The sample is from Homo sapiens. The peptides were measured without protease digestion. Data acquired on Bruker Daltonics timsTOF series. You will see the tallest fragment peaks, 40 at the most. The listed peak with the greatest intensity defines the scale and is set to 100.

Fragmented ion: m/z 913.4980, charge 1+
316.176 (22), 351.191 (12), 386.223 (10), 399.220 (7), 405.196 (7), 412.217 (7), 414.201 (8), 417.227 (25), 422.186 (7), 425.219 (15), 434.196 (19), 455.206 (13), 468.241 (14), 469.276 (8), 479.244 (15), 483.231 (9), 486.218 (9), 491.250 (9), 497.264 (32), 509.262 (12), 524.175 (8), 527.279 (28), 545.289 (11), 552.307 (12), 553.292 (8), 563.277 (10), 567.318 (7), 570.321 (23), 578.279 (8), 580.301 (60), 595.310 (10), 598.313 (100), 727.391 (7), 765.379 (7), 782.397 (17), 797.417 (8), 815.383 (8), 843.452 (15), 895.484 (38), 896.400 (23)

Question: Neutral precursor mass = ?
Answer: The expression (m/z − 1.00728) × 1 evaluates to 912.491 Da.

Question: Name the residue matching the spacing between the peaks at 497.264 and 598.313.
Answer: The distance between the peaks is 101.049, which fits the residue mass of threonine (T), 101.048.

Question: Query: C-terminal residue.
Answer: Leucine or isoleucine (L/I).

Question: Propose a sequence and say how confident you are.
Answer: APSIQTPSL
Estimated confidence: very likely
Alternative assignments: SPALQTPSL - long shot
Different peptides fit this precursor.

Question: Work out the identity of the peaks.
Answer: {"y3+": 316.176, "y4+": 417.227, "y5+": 545.289, "b5+": 497.264, "b6+": 598.313, "b8+": 782.397, "y4-H2O+": 399.220, "y5-H2O+": 527.279, "y7-H2O+": 727.391, "b4-H2O+": 351.191, "b5-H2O+": 479.244, "b6-H2O+": 580.301, "b8-NH3+": 765.379, "a5+": 469.276, "a6+": 570.321, "precursor-H2O+": 895.484}

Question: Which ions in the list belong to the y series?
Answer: y3, y4 and y5.

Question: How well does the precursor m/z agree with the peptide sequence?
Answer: Error -1.0 ppm vs. calculated m/z 913.4989.

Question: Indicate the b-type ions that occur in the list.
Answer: b5, b6 and b8.

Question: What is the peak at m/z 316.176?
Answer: The peak at m/z 316.176 is the ion y3+, which here means the last 3 residues (PSL), charge 1+.